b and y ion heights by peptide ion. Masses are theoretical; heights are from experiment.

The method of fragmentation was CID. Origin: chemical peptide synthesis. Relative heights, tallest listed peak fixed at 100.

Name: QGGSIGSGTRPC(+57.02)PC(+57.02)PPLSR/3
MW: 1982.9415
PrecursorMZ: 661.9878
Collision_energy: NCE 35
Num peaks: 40
186.087 1 b2
243.109 1 b3
262.151 1 y2
285.174 2 y5^2
330.141 1 b4
365.189 1 y6^2
375.235 1 y3
413.716 3 y7^2
443.225 2 b5
451.228 2 b10^2
472.288 1 y4
500.246 2 b6
542.257 8 y9^2
569.341 9 y5
579.770 2 b12^2
587.278 4 b7
620.308 4 y10^2
628.296 1 b13^2
644.300 28 b8
670.832 3 y11^2
699.342 26 y12^2
729.371 1 y6
742.858 16 y13^2
745.348 1 b9
756.838 1 b15^2
771.369 100 y14^2
805.364 1 b16^2
826.424 4 y7
827.911 11 y15^2
861.906 2 b17^2
871.427 6 y16^2
899.938 8 y17^2
905.422 1 b18^2
928.449 3 y18^2
986.455 1 y8
998.501 1 b11
1083.507 3 y9
1158.532 1 b12
1239.609 1 y10
1512.668 1 b15

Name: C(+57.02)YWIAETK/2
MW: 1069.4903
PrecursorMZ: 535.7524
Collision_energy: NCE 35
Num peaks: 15
248.160 14 y2
281.166 1 y5^2
324.101 24 b2
374.205 2 y6^2
377.203 7 y3
448.240 34 y4
455.737 1 y7^2
510.181 25 b3
561.324 37 y5
623.265 9 b4
694.302 6 b5
747.404 100 y6
823.344 11 b6
910.467 3 y7
924.392 3 b7

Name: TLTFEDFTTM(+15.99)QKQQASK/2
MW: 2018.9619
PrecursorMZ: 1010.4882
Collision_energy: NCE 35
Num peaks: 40
305.182 4 y3
316.187 1 b3
433.241 7 y4
463.255 3 b4
482.748 2 y8^2
561.299 11 y5
583.795 4 y10^2
592.298 6 b5
657.330 13 y11^2
689.394 23 y6
707.325 13 b6
714.843 11 y12^2
730.342 3 b12^2
779.364 13 y13^2
794.372 11 b13^2
817.453 17 y7
852.898 21 y14^2
854.393 13 b7
858.401 3 b14^2
903.422 100 y15^2
937.435 40 b16^2
955.441 30 b8
959.964 16 y16^2
964.488 31 y8
1056.488 4 b9
1065.536 16 y9
1166.583 34 y10
1203.524 5 b10
1313.652 45 y11
1331.582 7 b11
1428.679 23 y12
1459.677 11 b12
1557.721 9 y13
1587.736 10 b13
1704.790 4 y14
1715.795 11 b14
1786.832 7 b15
1805.837 5 y15
1873.864 1 b16
1918.922 1 y16

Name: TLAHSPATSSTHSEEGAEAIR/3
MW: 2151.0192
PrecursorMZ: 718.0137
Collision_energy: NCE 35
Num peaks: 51
212.121 1 b4^2
215.139 6 b2
280.164 1 y5^2
286.176 1 b3
288.203 1 y2
304.164 1 b6^2
359.240 5 y3
373.196 1 y7^2
390.206 1 b8^2
423.235 9 b4
477.238 1 b10^2
481.233 1 y9^2
488.283 2 y4
510.267 18 b5
549.762 20 y10^2
559.320 3 y5
596.291 11 b12^2
600.286 3 y11^2
607.320 3 b6
616.341 13 y6
639.807 9 b13^2
643.802 5 y12^2
678.357 20 b7
687.318 8 y13^2
704.329 8 b14^2
737.842 2 y14^2
745.384 11 y7
768.850 9 b15^2
773.361 4 y15^2
779.405 4 b8
797.361 3 b16^2
821.887 100 y16^2
865.403 67 y17^2
866.437 25 b9
874.427 16 y8
897.400 10 b18^2
932.919 3 b19^2
933.932 21 y18^2
953.469 1 b10
961.458 30 y9
969.451 16 y19^2
989.461 1 b20^2
1054.516 4 b11
1098.517 3 y10
1191.575 1 b12
1199.565 3 y11
1286.597 1 y12
1373.629 1 y13
1474.677 1 y14
1545.714 1 y15
1642.767 1 y16

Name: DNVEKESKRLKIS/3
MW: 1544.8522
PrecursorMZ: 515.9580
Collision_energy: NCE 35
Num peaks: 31
174.118 1 y3^2
219.134 10 y2
230.077 48 b2
308.711 2 y5^2
329.146 13 b3
347.229 3 y3
358.167 2 b6^2
372.758 4 y6^2
401.682 7 b7^2
416.274 49 y7^2
460.313 19 y4
543.781 5 b9^2
544.843 47 y9^2
586.283 8 b5
600.323 68 b10^2
609.364 100 y10^2
616.414 10 y5
658.898 95 y11^2
664.370 88 b11^2
715.326 33 b6
720.912 86 b12^2
744.509 3 y6
802.358 1 b7
831.541 6 y7
930.453 1 b8
960.584 5 y8
1086.554 1 b9
1088.679 1 y9
1199.638 1 b10
1217.721 1 y10
1327.733 1 b11

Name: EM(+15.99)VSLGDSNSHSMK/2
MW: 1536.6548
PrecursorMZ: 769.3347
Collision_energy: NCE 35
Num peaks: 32
277.085 5 b2
278.153 1 y2
365.185 12 y3
376.154 7 b3
453.193 1 y8^2
463.186 10 b4
481.703 2 y9^2
502.244 6 y4
538.245 5 y10^2
576.270 7 b5
581.761 14 y11^2
587.246 2 b11^2
589.276 9 y5
631.296 14 y12^2
633.291 3 b6
696.282 4 b13^2
703.319 7 y6
704.813 13 y13^2
748.318 12 b7
790.351 36 y7
835.350 1 b8
905.378 17 y8
949.393 2 b9
962.400 100 y9
1036.425 1 b10
1075.484 25 y10
1162.516 43 y11
1173.484 8 b11
1260.516 4 b12
1261.584 19 y12
1391.557 4 b13
1408.620 1 y13

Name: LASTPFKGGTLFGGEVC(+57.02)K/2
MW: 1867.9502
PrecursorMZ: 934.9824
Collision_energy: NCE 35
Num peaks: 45
272.160 1 b3
307.143 15 y2
373.208 16 b4
406.212 14 y3
430.237 1 b9^2
470.261 1 b5
534.263 1 y10^2
535.254 3 y4
537.303 1 b11^2
562.774 1 y11^2
592.276 6 y5
617.329 2 b6
626.821 12 y12^2
639.348 1 b13^2
649.297 31 y6
667.859 1 b14^2
700.356 6 y13^2
732.380 4 b15^2
745.424 11 b7
748.882 97 y14^2
781.914 2 b16^2
796.366 34 y7
799.406 26 y15^2
802.446 10 b8
842.922 40 y16^2
859.467 5 b9
861.930 3 b17^2
878.440 18 y17^2
909.450 12 y8
960.515 6 b10
1010.498 7 y9
1067.519 19 y10
1073.599 11 b11
1124.541 100 y11
1220.667 15 b12
1252.635 18 y12
1277.689 4 b13
1334.710 3 b14
1399.704 6 y13
1463.753 16 b15
1496.757 49 y14
1562.821 22 b16
1597.804 1 y15
1684.836 1 y16
1722.852 4 b17

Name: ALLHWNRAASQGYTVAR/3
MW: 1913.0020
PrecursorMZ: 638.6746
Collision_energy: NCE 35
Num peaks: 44
185.128 1 b2
246.156 1 y2
298.213 1 b3
305.171 1 y5^2
311.179 1 b5^2
345.224 2 y3
368.200 1 b6^2
435.271 8 b4
441.227 1 y8^2
446.251 9 b7^2
446.272 9 y4
476.746 1 y9^2
481.770 7 b8^2
512.265 1 y10^2
517.288 1 b9^2
560.804 5 b10^2
590.315 3 y11^2
609.336 6 y5
621.351 7 b5
624.833 11 b11^2
647.337 21 y12^2
653.344 5 b12^2
666.357 16 y6
734.876 4 b13^2
735.394 4 b6
740.376 100 y13^2
785.400 2 b14^2
794.416 5 y7
808.906 64 y14^2
834.934 1 b15^2
865.448 27 y15^2
870.452 3 b16^2
881.448 10 y8
891.495 1 b7
921.990 1 y16^2
952.485 2 y9
962.532 1 b8
1023.522 2 y10
1033.569 2 b9
1120.601 1 b10
1179.623 1 y11
1248.660 1 b11
1305.681 1 b12
1569.792 1 b14

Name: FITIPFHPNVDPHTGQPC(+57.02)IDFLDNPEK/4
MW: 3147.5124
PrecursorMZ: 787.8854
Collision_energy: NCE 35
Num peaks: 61
244.129 1 y4^2
261.160 9 b2
276.155 1 y2
358.185 1 y6^2
362.207 4 b3
373.208 1 y3
431.719 1 y7^2
475.292 2 b4
477.266 1 b8^2
487.251 5 y4
489.232 1 y8^2
539.612 1 b14^3
545.774 1 y9^2
572.344 1 b5
590.942 1 y15^3
602.278 3 y5
623.293 1 y16^3
633.656 1 b17^3
641.335 6 b11^2
687.000 1 b18^3
715.362 4 y6
719.413 1 b6
724.695 1 b19^3
732.672 1 y19^3
738.345 1 y12^2
758.391 1 b13^2
766.856 1 y13^2
808.915 6 b14^2
810.710 1 y21^3
812.060 1 b21^3
817.380 1 y14^2
849.755 1 b22^3
856.472 1 b7
862.430 3 y7
892.083 44 y23^3
901.455 1 b16^2
926.111 2 b24^3
934.436 100 y16^2
949.981 1 b17^2
953.524 1 b8
977.457 5 y8
1001.155 3 y26^3
1001.476 3 b26^3
1029.996 1 b18^2
1041.484 1 y18^2
1067.567 1 b9
1090.542 2 y9
1098.505 1 y19^2
1147.031 1 y20^2
1166.636 1 b10
1217.586 1 b21^2
1250.572 1 y10
1274.128 1 b22^2
1281.663 1 b11
1289.095 1 y22^2
1331.642 1 b23^2
1347.625 2 y11
1378.715 1 b12
1475.683 1 y12
1515.774 1 b13
1532.705 1 y13

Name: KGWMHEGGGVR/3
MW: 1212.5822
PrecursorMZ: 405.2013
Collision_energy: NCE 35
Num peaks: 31
166.108 1 y3^2
175.119 8 y1
186.124 1 b2
186.605 1 b3^2
194.619 2 y4^2
223.130 1 y5^2
252.125 1 b4^2
274.187 4 y2
287.651 2 y6^2
320.655 18 b5^2
331.209 3 y3
356.180 16 y7^2
372.203 1 b3
385.176 20 b6^2
388.230 12 y4
413.687 2 b7^2
421.701 11 y8^2
442.198 1 b8^2
445.252 54 y5
470.708 2 b9^2
503.243 5 b4
514.740 11 y9^2
520.243 3 b10^2
543.251 100 y10^2
574.294 34 y6
640.302 11 b5
711.353 5 y7
769.345 1 b6
842.394 2 y8
883.388 1 b8
940.409 1 b9

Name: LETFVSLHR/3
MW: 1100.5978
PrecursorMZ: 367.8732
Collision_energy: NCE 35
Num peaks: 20
156.593 1 y2^2
175.119 2 y1
213.135 1 y3^2
243.134 17 b2
256.651 3 y4^2
306.185 3 y5^2
312.178 5 y2
344.182 1 b3
379.719 5 y6^2
425.262 2 y3
430.243 100 y7^2
464.250 1 b8^2
491.250 2 b4
494.764 12 y8^2
512.294 9 y4
590.318 1 b5
611.362 6 y5
677.350 1 b6
758.431 1 y6
790.435 1 b7